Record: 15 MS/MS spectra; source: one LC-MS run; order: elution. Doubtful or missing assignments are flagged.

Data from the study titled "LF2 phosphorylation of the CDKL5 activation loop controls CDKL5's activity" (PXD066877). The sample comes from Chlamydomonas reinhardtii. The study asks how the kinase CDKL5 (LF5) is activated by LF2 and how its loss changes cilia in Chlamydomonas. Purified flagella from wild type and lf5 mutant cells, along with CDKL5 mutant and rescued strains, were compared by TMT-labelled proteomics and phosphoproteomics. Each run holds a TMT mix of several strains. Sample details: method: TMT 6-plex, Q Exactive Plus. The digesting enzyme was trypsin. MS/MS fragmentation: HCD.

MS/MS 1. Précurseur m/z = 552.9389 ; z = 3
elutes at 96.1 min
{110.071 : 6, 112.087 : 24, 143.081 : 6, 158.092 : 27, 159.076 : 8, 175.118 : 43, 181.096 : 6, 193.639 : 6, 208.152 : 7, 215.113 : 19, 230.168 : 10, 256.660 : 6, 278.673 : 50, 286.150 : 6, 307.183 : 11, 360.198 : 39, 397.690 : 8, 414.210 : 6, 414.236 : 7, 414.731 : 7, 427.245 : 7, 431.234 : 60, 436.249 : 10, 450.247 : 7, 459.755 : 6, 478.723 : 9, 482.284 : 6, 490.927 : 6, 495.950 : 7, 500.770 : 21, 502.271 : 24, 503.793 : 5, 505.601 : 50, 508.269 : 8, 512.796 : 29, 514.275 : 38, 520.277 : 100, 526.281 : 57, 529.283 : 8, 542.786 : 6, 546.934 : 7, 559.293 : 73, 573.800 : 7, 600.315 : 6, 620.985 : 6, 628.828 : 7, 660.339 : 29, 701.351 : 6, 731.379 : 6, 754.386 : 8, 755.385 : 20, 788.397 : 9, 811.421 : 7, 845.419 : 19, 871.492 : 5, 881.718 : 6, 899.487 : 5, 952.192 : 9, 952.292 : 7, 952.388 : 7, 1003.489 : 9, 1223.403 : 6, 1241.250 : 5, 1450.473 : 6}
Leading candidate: [TMT6plex]-RTS[Phospho]GTGGATGAAGAGR (0.80) / [TMT6plex]-RT[Phospho]SGTGGATGAAGAGR (0.15)
The site of the modification is ambiguous.
Interpreted peaks (first sequence): 112.087 -> immonium R-17; 143.081 -> internal-AA; 158.092 -> y1-17; 159.076 -> internal-GT; 175.118 -> y1; 193.639 -> b1^2+; 215.113 -> y2-17; 230.168 -> tag ion; 278.673 -> b3-98^2+; 286.150 -> y3-17; 307.183 -> b4-98^2+; 360.198 -> y4; 397.690 -> b5-18^2+; 414.210 -> y5-17; 414.731 -> b7-98^2+; 431.234 -> y5; 450.247 -> b8-98^2+; 500.770 -> b9-98^2+; 502.271 -> y6; 520.277 -> precursor-98^3+; 529.283 -> b10-98^2+; 546.934 -> precursor-18^3+; 559.293 -> y7; 600.315 -> b12-98^2+; 628.828 -> b13-98^2+; 660.339 -> y8; 731.379 -> y9; 788.397 -> y10; 845.419 -> y11; 899.487 -> b8-98; 1003.489 -> y13

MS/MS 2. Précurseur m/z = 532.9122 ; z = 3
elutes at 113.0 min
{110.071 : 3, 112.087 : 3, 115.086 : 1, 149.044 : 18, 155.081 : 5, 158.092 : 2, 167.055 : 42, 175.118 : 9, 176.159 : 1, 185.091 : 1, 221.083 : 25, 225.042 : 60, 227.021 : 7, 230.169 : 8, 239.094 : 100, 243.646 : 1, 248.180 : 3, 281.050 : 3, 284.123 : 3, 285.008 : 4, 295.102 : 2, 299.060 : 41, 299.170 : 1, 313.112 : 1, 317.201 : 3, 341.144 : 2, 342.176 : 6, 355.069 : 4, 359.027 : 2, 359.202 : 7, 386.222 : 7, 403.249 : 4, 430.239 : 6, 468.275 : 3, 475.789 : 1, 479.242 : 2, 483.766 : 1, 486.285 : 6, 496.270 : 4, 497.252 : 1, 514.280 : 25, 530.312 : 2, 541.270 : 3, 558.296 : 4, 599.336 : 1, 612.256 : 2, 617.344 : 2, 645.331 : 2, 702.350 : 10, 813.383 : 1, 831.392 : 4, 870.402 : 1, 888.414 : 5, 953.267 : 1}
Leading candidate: [TMT6plex]-SS[Phospho]QPGEGSQAPSR (0.98)
Mods: a TMT 6/10/11-plex tag on the N-terminus and phosphorylation on S2; Precursor error: +0.3 ppm; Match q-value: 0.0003
Interpreted peaks: 112.087 -> immonium R-17; 158.092 -> y1-17; 175.118 -> y1; 230.169 -> tag ion; 284.123 -> internal-PGE; 317.201 -> b1; 341.144 -> internal-PGEG; 342.176 -> y3-17; 359.202 -> y3; 386.222 -> b2-98; 430.239 -> y4; 514.280 -> b3-98; 541.270 -> y5-17; 558.296 -> y5; 612.256 -> b3; 645.331 -> y6; 702.350 -> y7; 813.383 -> y8-18; 831.392 -> y8; 870.402 -> y9-18; 888.414 -> y9

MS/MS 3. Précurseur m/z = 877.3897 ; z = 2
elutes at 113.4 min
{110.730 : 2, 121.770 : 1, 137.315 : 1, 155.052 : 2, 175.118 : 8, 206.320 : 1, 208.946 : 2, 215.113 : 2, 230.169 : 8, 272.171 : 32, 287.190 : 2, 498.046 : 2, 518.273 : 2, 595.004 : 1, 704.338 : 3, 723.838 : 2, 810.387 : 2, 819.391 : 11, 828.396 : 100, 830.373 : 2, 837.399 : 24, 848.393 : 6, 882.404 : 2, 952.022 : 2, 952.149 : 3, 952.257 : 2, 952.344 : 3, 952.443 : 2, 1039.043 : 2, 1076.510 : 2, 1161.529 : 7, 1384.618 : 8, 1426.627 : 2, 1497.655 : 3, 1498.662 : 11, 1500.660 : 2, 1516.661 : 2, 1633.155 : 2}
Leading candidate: [TMT6plex]-GSGSGEGSAGGAGPGS[Phospho]PR (0.90)
Mods: a TMT 6/10/11-plex tag on the N-terminus and phosphorylation on S16; Precursor error: +1.0 ppm; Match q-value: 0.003
Interpreted peaks: 175.118 -> y1; 230.169 -> tag ion; 272.171 -> y2; 287.190 -> b1; 518.273 -> b4; 704.338 -> b6; 828.396 -> precursor-98^2+; 830.373 -> b8-18; 848.393 -> b8; 1161.529 -> b13; 1384.618 -> b16-98

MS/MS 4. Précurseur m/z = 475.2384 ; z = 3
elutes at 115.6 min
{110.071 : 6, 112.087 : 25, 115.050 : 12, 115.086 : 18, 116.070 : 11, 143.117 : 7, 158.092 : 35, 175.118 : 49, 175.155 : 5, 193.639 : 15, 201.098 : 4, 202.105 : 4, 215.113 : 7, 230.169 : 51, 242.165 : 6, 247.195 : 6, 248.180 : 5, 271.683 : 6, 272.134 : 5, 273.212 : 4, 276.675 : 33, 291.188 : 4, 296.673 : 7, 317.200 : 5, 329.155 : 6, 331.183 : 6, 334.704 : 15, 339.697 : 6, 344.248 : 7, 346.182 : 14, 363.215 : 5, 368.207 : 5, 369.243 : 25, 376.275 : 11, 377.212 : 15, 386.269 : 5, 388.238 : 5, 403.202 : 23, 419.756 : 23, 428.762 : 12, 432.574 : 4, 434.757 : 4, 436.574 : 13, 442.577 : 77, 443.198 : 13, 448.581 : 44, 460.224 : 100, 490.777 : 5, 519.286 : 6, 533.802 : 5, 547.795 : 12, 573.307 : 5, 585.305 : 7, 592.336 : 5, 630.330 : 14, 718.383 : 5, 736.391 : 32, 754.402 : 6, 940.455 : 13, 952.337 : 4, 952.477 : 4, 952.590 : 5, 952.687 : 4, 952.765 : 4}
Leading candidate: [TMT6plex]-RPS[Phospho]GSGIGGGGGR (0.90) / [TMT6plex]-RPSGS[Phospho]GIGGGGGR (0.10)
The site of the modification is ambiguous.
Mods: a TMT 6/10/11-plex tag on the N-terminus and phosphorylation on S3; Precursor error: +0.1 ppm; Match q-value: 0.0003
Interpreted peaks (first sequence): 112.087 -> immonium R-17; 115.050 -> internal-GG; 158.092 -> y1-17; 175.118 -> y1; 193.639 -> b1^2+; 202.105 -> y5^2+; 215.113 -> y2-17; 230.169 -> tag ion; 242.165 -> b2^2+; 272.134 -> y3-17; 276.675 -> b3-98^2+; 329.155 -> y4-17; 346.182 -> y4; 377.212 -> b6-98^2+; 386.269 -> b1; 403.202 -> y5; 442.577 -> precursor-98^3+; 443.198 -> y6-17; 460.224 -> y6; 490.777 -> b9-98^2+; 519.286 -> b10-98^2+; 547.795 -> b11-98^2+; 573.307 -> y7; 630.330 -> y8; 940.455 -> y12-98

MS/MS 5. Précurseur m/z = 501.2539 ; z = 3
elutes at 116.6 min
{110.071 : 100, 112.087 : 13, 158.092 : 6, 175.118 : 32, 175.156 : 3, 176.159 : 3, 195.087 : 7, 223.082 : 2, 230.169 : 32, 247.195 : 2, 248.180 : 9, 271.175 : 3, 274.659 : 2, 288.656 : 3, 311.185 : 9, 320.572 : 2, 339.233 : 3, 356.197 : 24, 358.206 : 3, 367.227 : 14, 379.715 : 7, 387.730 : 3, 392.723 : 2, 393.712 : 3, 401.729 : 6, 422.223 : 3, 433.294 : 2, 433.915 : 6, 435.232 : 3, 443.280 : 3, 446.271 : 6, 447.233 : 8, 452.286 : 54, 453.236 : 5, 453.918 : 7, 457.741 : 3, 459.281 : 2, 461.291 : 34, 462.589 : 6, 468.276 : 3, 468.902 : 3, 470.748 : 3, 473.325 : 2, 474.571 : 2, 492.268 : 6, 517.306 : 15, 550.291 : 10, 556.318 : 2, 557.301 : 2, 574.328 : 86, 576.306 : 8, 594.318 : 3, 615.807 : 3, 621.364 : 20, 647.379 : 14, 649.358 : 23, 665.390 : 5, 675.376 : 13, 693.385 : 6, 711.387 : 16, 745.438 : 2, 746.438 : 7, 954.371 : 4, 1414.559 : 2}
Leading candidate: [TMT6plex]-HTS[Phospho]GVHGAASLR (0.95)
Mods: a TMT 6/10/11-plex tag on the N-terminus and phosphorylation on S3; Precursor error: -0.2 ppm; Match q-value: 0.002
Interpreted peaks: 110.071 -> immonium H; 112.087 -> immonium R-17; 158.092 -> y1-17; 175.118 -> y1; 195.087 -> internal-HG; 230.169 -> tag ion; 271.175 -> y2-17; 339.233 -> a1; 356.197 -> y7^2+; 358.206 -> y3-17; 367.227 -> b1; 446.271 -> y4; 468.276 -> b2; 517.306 -> y5; 556.318 -> y6-18; 557.301 -> y6-17; 574.328 -> y6; 594.318 -> b4-98; 693.385 -> b5-98; 711.387 -> y7

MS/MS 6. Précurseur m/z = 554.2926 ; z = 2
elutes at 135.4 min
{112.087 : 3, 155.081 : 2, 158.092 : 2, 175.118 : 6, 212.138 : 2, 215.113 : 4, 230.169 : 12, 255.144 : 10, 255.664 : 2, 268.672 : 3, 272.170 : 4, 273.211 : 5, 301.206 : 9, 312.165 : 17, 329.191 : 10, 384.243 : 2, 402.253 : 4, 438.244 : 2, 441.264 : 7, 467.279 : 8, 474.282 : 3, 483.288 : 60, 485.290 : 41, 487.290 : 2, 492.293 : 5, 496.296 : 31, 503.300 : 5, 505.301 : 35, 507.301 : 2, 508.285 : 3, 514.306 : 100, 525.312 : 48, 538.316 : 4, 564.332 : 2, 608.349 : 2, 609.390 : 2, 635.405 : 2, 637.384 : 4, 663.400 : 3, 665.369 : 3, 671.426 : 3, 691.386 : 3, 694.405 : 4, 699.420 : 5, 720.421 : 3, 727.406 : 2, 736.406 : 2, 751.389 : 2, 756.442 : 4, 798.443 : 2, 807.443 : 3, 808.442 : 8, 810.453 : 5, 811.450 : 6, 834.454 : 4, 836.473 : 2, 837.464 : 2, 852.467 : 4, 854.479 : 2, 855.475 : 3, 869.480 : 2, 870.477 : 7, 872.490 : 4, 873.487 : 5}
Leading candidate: [TMT6plex]-ATT[Phospho]PVGPR (0.99)
Mods: a TMT 6/10/11-plex tag on the N-terminus and phosphorylation on T3; Precursor error: +1.7 ppm
Interpreted peaks: 112.087 -> immonium R-17; 158.092 -> y1-17; 175.118 -> y1; 230.169 -> tag ion; 255.144 -> y2-17; 272.170 -> y2; 273.211 -> a1; 301.206 -> b1; 312.165 -> y3-17; 329.191 -> y3; 384.243 -> b2-18; 402.253 -> b2; 485.290 -> b3-98; 505.301 -> precursor-98^2+; 508.285 -> y5-17; 525.312 -> y5; 608.349 -> y6-98

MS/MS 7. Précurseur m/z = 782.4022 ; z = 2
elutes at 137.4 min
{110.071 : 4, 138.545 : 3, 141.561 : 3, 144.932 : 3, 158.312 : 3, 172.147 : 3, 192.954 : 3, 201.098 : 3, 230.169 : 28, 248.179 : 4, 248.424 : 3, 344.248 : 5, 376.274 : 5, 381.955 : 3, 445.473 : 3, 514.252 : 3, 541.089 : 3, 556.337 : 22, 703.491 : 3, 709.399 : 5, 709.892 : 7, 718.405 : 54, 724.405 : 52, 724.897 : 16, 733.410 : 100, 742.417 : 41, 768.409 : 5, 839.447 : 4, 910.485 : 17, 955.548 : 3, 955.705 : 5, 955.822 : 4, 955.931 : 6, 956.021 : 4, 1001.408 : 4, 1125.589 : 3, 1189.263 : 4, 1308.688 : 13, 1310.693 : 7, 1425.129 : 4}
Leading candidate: [TMT6plex]-RST[Phospho]AASSMSK[TMT6plex] (0.50) / [TMT6plex]-RS[Phospho]TAASSMSK[TMT6plex] (0.40)
The site of the modification is ambiguous.
Interpreted peaks (first sequence): 230.169 -> tag ion; 376.274 -> y1; 556.337 -> b3-98; 733.410 -> precursor-98^2+; 768.409 -> y5; 839.447 -> y6; 910.485 -> y7

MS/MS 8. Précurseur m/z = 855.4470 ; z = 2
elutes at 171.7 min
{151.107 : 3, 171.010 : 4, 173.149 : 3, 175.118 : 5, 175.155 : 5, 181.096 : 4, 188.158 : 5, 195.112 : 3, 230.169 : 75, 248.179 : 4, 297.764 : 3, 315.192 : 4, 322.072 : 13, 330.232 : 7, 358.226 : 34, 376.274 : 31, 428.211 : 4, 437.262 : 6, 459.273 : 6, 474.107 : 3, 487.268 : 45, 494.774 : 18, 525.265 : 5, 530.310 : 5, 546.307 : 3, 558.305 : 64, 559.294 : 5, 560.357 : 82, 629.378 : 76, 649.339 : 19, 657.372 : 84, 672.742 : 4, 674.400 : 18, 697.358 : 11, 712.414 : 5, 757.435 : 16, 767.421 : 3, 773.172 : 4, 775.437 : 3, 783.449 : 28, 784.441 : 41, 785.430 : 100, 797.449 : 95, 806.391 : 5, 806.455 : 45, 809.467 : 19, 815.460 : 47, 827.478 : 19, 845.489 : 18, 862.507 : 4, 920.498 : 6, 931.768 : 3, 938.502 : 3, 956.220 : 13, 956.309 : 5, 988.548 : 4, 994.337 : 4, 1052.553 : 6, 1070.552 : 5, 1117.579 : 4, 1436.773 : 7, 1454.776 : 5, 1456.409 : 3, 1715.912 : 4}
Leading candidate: [TMT6plex]-QEAVQPTS[Phospho]PSK[TMT6plex] (0.98)
Mods: a TMT 6/10/11-plex tag on the N-terminus, phosphorylation on S8 and a TMT 6/10/11-plex tag on K11; Precursor error: -0.5 ppm
Interpreted peaks: 230.169 -> tag ion; 330.232 -> a1; 358.226 -> b1; 376.274 -> y1; 428.211 -> internal-EAVQ; 459.273 -> a2; 487.268 -> b2; 530.310 -> a3; 558.305 -> b3; 560.357 -> y3; 629.378 -> y4-98; 657.372 -> b4; 757.435 -> a5; 767.421 -> b5-18; 785.430 -> b5; 806.455 -> precursor-98^2+; 827.478 -> y6-98; 1052.553 -> b8-98

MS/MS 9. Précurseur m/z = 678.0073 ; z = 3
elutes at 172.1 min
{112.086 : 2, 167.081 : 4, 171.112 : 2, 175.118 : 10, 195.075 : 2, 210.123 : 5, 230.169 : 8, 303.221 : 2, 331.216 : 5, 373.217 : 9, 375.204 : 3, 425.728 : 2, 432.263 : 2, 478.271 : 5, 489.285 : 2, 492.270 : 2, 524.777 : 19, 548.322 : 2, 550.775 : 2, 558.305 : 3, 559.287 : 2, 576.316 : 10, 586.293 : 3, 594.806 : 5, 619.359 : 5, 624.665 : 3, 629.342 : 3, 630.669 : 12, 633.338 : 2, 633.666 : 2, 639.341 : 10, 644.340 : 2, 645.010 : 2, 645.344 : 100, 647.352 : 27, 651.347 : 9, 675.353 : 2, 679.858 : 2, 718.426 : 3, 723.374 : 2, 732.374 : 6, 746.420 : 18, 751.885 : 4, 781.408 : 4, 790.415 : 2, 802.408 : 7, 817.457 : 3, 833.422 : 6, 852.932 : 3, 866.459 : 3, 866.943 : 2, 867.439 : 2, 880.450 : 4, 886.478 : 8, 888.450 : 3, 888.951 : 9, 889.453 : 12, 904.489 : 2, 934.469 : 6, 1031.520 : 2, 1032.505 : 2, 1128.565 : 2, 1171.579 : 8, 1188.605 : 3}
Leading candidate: [TMT6plex]-TTGSAVAS[Phospho]PTTGYRPTR (0.99)
Mods: a TMT 6/10/11-plex tag on the N-terminus and phosphorylation on S8; Precursor error: +0.6 ppm; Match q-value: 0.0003
Interpreted peaks: 112.086 -> immonium R-17; 171.112 -> internal-AV; 175.118 -> y1; 230.169 -> tag ion; 303.221 -> a1; 331.216 -> b1; 373.217 -> y3; 375.204 -> y6^2+; 425.728 -> y7^2+; 432.263 -> b2; 489.285 -> b3; 524.777 -> y9^2+; 548.322 -> a4; 558.305 -> b4-18; 559.287 -> y10-98^2+; 576.316 -> b4; 594.806 -> y11-98^2+; 619.359 -> a5; 629.342 -> b5-18; 644.340 -> y12-98^2+; 645.344 -> precursor-98^3+; 647.352 -> b5; 675.353 -> y5-17; 679.858 -> y13-98^2+; 718.426 -> a6; 723.374 -> y14-98^2+; 732.374 -> y6-17; 746.420 -> b6; 751.885 -> y15-98^2+; 781.408 -> b14-98^2+; 802.408 -> y16-98^2+; 817.457 -> b7; 833.422 -> y7-17; 880.450 -> b16-98^2+; 886.478 -> b8-98; 934.469 -> y8-17; 1031.520 -> y9-17; 1188.605 -> y11-98

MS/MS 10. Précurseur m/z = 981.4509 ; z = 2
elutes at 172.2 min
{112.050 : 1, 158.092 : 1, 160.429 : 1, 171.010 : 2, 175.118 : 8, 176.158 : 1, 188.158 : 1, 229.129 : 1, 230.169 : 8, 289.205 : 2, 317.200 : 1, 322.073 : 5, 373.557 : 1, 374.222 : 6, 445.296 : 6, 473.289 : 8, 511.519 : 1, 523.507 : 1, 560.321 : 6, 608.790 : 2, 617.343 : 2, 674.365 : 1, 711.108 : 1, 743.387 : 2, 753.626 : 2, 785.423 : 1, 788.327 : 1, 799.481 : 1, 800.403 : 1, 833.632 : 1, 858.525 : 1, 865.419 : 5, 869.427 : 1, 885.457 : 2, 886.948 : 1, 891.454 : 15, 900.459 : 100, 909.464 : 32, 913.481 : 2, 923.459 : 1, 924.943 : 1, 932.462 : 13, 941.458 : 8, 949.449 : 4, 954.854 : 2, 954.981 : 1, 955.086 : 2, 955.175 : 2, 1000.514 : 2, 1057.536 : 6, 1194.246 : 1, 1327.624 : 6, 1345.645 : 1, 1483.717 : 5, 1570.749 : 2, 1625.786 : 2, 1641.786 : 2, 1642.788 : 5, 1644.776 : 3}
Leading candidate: [TMT6plex]-SGVSGGS[Phospho]GSGASGGM[Oxidation]LAAAR (0.55) / [TMT6plex]-SGVSGGSGS[Phospho]GASGGM[Oxidation]LAAAR (0.15) / [TMT6plex]-SGVSGGSGSGAS[Phospho]GGM[Oxidation]LAAAR (0.15)
The site of the modification is ambiguous.
Interpreted peaks (first sequence): 158.092 -> y1-17; 175.118 -> y1; 229.129 -> y2-17; 230.169 -> tag ion; 289.205 -> a1; 317.200 -> b1; 374.222 -> b2; 445.296 -> a3; 473.289 -> b3; 560.321 -> b4; 617.343 -> b5; 674.365 -> b6; 743.387 -> b7-98; 785.423 -> y9-64; 800.403 -> b8-98; 913.481 -> y11-64; 932.462 -> precursor-98^2+; 949.449 -> precursor-64^2+; 1000.514 -> y12-64; 1057.536 -> y13-64

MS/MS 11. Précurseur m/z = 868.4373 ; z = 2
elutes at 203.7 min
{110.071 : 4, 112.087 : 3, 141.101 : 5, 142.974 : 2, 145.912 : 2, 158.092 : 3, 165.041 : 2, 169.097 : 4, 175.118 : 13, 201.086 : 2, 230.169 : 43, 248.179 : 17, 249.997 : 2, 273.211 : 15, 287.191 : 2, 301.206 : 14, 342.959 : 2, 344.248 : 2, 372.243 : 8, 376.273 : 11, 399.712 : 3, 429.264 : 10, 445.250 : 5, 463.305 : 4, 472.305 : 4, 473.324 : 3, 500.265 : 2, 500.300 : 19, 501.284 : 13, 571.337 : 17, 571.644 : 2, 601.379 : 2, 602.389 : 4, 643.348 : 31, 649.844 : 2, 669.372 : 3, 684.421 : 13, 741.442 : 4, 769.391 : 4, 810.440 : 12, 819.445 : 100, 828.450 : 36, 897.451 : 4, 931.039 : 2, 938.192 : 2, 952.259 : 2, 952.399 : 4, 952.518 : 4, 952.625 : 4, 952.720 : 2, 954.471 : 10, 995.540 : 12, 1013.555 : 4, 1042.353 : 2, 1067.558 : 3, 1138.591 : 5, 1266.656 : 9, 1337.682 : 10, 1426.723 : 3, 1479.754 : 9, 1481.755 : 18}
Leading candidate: [TMT6plex]-AAGAALGGAGS[Phospho]PTGGVGR (0.95)
Mods: a TMT 6/10/11-plex tag on the N-terminus and phosphorylation on S11; Precursor error: -1.0 ppm
Interpreted peaks: 112.087 -> immonium R-17; 158.092 -> y1-17; 175.118 -> y1; 230.169 -> tag ion; 273.211 -> a1; 301.206 -> b1; 344.248 -> a2; 372.243 -> b2; 429.264 -> b3; 445.250 -> y5; 472.305 -> a4; 500.300 -> b4; 571.337 -> b5; 643.348 -> y7; 684.421 -> b6; 741.442 -> b7; 769.391 -> y9-98; 819.445 -> precursor-98^2+; 897.451 -> y11-98; 954.471 -> y12-98; 995.540 -> b11-98; 1067.558 -> y13-98; 1138.591 -> y14-98; 1266.656 -> y16-98; 1337.682 -> y17-98

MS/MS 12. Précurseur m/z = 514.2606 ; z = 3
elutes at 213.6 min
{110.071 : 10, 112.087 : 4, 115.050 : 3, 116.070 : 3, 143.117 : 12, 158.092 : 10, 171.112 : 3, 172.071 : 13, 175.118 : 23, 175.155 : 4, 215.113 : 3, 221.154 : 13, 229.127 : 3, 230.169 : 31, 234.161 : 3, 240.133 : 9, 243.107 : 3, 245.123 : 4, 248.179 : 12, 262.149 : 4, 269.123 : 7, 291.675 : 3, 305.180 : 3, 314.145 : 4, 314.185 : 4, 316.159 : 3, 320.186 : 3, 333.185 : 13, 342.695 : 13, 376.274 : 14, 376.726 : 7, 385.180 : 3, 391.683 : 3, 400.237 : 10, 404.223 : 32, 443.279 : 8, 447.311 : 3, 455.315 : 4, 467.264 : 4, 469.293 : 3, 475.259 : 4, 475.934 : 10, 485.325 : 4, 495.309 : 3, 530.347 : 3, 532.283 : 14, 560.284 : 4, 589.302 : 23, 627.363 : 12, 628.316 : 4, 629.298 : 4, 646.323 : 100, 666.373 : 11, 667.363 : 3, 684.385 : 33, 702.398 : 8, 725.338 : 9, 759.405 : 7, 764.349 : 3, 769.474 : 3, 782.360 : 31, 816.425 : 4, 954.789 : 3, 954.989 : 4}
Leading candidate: [TMT6plex]-TS[Phospho]LNGLGGGAAASR (0.70) / [TMT6plex]-T[Phospho]SLNGLGGGAAASR (0.25)
The site of the modification is ambiguous.
Interpreted peaks (first sequence): 112.087 -> immonium R-17; 115.050 -> internal-GG; 143.117 -> internal-GL-28; 158.092 -> y1-17; 171.112 -> internal-GL; 172.071 -> internal-NG; 175.118 -> y1; 229.127 -> y5-18^2+; 230.169 -> tag ion; 243.107 -> internal-GGGA; 245.123 -> y2-17; 262.149 -> y2; 316.159 -> y3-17; 333.185 -> y3; 400.237 -> b2-98; 404.223 -> y4; 475.259 -> y5; 532.283 -> y6; 589.302 -> y7; 627.363 -> b4-98; 628.316 -> y8-18; 629.298 -> y8-17; 646.323 -> y8; 684.385 -> b5-98; 725.338 -> b4; 759.405 -> y9; 764.349 -> b5-18; 782.360 -> b5; 816.425 -> y10

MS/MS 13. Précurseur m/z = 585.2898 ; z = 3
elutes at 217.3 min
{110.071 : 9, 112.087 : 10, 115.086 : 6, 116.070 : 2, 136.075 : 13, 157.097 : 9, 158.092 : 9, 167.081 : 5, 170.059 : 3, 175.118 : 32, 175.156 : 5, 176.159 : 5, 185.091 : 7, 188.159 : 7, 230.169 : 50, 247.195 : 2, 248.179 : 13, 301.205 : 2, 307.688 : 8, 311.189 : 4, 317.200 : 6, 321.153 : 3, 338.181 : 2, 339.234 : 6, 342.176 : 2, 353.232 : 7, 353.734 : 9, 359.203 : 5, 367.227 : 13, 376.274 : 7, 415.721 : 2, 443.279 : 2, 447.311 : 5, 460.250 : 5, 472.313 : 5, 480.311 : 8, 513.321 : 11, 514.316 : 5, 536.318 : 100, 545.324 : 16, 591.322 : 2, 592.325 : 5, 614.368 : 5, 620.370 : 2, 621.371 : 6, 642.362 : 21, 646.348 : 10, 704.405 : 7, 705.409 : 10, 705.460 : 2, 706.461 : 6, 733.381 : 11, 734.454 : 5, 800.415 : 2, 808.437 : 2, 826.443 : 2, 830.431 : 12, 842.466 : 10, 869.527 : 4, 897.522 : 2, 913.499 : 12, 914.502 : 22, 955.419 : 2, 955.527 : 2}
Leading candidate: [TMT6plex]-SLT[Phospho]EPSPSSVTPSR (0.65) / [TMT6plex]-SLTEPS[Phospho]PSSVTPSR (0.35)
The site of the modification is ambiguous.
Interpreted peaks (first sequence): 112.087 -> immonium R-17; 158.092 -> y1-17; 175.118 -> y1; 230.169 -> tag ion; 317.200 -> b1; 342.176 -> y3-17; 359.203 -> y3; 415.721 -> y8^2+; 460.250 -> y4; 513.321 -> b3-98; 642.362 -> b4-98; 646.348 -> y6; 733.381 -> y7; 826.443 -> b6-98; 830.431 -> y8

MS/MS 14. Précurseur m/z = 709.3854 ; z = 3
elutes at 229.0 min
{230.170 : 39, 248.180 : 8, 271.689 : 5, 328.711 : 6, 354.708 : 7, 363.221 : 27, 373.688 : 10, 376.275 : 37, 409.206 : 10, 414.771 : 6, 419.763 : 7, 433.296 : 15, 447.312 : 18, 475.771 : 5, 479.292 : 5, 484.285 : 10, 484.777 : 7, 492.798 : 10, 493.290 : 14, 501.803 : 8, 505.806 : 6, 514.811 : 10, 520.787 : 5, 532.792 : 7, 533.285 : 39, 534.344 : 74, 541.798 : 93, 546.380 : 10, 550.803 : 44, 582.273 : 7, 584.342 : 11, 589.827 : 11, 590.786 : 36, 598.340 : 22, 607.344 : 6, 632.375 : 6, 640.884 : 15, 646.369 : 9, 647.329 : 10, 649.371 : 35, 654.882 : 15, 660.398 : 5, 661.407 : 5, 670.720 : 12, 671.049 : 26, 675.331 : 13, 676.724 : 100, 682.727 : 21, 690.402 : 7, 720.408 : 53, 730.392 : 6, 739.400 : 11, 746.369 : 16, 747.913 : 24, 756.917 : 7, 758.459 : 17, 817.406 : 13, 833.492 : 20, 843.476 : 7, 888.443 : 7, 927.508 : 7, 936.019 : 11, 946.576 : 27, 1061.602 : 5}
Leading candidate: [TMT6plex]-RRNS[Phospho]LEDLLADSAK[TMT6plex] (0.99)
Mods: a TMT 6/10/11-plex tag on the N-terminus, phosphorylation on S4 and a TMT 6/10/11-plex tag on K14; Precursor error: +2.1 ppm; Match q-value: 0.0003
Interpreted peaks: 230.170 -> tag ion; 271.689 -> b2^2+; 328.711 -> b3^2+; 363.221 -> b4-98^2+; 376.275 -> y1; 419.763 -> b5-98^2+; 447.312 -> y2; 484.285 -> b6-98^2+; 534.344 -> y3; 541.798 -> b7-98^2+; 582.273 -> b7-17^2+; 590.786 -> b7^2+; 598.340 -> b8-98^2+; 647.329 -> b8^2+; 649.371 -> y4; 654.882 -> b9-98^2+; 676.724 -> precursor-98^3+; 690.402 -> b10-98^2+; 720.408 -> y5; 747.913 -> b11-98^2+; 833.492 -> y6; 946.576 -> y7; 1061.602 -> y8

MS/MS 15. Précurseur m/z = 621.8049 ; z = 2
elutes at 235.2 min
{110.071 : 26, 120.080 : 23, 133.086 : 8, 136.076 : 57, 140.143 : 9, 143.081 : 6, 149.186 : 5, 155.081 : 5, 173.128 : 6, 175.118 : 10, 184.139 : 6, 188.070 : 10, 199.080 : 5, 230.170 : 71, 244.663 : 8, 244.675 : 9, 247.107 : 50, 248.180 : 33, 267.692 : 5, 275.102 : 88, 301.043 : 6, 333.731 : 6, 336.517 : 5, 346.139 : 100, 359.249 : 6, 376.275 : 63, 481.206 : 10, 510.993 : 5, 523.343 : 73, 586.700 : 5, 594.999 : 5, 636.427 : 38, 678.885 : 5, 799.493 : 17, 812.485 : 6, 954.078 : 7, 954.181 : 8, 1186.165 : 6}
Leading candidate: [Acetyl]-S[Phospho]YAYLFK[TMT6plex] (0.99)
Mods: acetylation on the N-terminus, phosphorylation on S1 and a TMT 6/10/11-plex tag on K7; Precursor error: +1.3 ppm; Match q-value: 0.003
Interpreted peaks: 120.080 -> immonium F; 136.076 -> immonium Y; 230.170 -> tag ion; 275.102 -> b2-98; 346.139 -> b3-98; 359.249 -> y1-17; 376.275 -> y1; 523.343 -> y2; 636.427 -> y3; 799.493 -> y4